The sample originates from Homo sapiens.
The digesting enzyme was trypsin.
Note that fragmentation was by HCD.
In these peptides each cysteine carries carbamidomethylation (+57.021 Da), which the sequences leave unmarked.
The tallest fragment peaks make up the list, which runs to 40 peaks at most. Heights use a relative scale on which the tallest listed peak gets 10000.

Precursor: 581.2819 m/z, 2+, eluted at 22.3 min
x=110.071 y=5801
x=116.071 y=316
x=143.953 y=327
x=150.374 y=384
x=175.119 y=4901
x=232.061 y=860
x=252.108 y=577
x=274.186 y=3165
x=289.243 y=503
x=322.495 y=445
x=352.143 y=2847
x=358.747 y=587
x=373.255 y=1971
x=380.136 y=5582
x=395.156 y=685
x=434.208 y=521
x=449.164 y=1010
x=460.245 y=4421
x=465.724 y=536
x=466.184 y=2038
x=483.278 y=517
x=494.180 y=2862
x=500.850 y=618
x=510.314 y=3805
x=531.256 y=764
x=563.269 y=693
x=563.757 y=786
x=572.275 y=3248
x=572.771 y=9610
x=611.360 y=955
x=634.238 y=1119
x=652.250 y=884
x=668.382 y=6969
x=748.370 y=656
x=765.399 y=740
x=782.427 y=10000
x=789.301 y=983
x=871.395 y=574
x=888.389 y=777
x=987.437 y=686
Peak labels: 175.119 -> y(1) +R | 274.186 -> y(2) +V | 373.255 -> y(3) +V | 510.314 -> y(4) +H | 611.360 -> y(5) +T | 668.382 -> y(6) +G | 782.427 -> y(7) +N | 460.245 -> y(8)++ +H | 380.136 -> b(3) +[Gln->pyro-Glu]-QMH | 494.180 -> b(4) +N | 652.250 -> b(6) +GT | 789.301 -> b(7) +H | 395.156 -> b(7)++ | 987.437 -> b(9) +VV | 765.399 -> y(7)-NH3 | 634.238 -> b(6)-H2O | 352.143 -> a(3) | 466.184 -> a(4) | 572.275 -> parent-H2O++ | 572.771 -> parent-NH3++ | 252.108 -> internal HN | 110.071 -> imm H
Likeliest peptide: [Gln->pyro-Glu]-QMHNGTHVVR 0.99
Modifications: cyclisation to pyroglutamate on the N-terminus
Calculated mass: 1160.5509 Da
Mass error: -1.4 ppm
Matched intensity: 87%
Measured neutral mass: 1160.549 Da